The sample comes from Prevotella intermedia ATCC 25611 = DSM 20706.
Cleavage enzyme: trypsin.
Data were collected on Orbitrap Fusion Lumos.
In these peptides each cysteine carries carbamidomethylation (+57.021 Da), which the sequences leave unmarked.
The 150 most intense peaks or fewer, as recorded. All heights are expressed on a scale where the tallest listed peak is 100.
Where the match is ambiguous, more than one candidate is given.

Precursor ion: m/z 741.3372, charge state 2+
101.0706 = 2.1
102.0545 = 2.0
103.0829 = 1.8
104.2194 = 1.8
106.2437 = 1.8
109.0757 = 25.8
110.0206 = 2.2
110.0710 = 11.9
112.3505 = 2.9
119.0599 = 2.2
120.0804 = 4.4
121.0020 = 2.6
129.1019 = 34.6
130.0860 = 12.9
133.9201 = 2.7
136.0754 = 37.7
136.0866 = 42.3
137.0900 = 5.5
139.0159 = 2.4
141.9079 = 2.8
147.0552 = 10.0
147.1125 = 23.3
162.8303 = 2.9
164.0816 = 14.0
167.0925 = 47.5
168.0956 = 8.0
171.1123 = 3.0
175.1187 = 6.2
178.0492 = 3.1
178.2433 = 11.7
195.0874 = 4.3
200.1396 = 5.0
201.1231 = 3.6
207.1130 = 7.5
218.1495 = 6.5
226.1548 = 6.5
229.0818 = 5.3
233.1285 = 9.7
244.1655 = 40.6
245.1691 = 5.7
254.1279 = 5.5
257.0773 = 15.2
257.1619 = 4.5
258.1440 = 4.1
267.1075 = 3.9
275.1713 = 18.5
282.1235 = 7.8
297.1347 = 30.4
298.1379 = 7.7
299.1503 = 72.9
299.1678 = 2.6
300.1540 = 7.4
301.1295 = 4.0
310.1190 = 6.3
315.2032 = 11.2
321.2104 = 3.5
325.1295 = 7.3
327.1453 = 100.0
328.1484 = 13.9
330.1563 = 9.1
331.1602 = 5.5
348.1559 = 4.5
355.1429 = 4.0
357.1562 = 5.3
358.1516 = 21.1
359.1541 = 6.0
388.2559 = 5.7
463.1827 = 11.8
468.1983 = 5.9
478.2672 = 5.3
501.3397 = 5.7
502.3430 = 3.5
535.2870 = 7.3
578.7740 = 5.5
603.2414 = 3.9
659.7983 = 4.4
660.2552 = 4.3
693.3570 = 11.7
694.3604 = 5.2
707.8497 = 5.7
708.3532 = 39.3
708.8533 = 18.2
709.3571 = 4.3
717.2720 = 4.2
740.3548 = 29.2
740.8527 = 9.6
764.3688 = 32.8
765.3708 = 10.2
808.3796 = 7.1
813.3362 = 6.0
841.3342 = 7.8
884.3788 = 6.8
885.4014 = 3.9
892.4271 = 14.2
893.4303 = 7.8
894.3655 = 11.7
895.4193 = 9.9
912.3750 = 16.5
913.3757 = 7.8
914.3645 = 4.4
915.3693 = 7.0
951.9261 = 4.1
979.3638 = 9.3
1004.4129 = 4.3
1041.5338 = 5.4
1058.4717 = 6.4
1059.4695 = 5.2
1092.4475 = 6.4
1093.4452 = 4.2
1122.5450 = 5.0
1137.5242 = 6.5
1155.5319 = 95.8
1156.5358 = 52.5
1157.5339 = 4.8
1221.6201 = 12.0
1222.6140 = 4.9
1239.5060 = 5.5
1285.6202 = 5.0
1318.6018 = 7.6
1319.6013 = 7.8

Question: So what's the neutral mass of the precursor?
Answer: Result 1480.660 Da; calc: (m/z − 1.00728) × 2.

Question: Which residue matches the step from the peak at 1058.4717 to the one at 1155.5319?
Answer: That is a gap of 97.0602, so it matches proline (P) (residue mass 97.0528).

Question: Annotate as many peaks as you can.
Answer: y(1) = 147.1125; y(2) = 244.1655; y(3) = 315.2032; y(4) = 478.2672; y(5) = 535.2870; y(7) = 693.3570; y(8) = 808.3796; y(9) = 895.4193; y(10) = 1058.4717; y(11) = 1155.5319; y(12) = 1318.6018; y(12)++ = 659.7983; b(1) = 164.0816; b(2) = 327.1453; b(9) = 1004.4129; y(1)-H2O = 129.1019; y(1)-NH3 = 130.0860; y(2)-H2O = 226.1548; y(11)-H2O = 1137.5242; a(1) = 136.0866; a(2) = 299.1503; PYS internal = 348.1559; PYSD internal = 463.1827; immonium H = 110.0710; immonium Y = 136.0754; a(1) isotope = 137.0900; y(2) isotope = 245.1691; a(2) isotope = 300.1540; b(2) isotope = 328.1484; y(7) isotope = 694.3604; y(10) isotope = 1059.4695; y(11) isotope = 1156.5358; y(11) 2nd isotope = 1157.5339; y(12) isotope = 1319.6013

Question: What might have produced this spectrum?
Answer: [Delta:H(2)C(2)]-HYPYSDGTGYAPK
Confidence: probable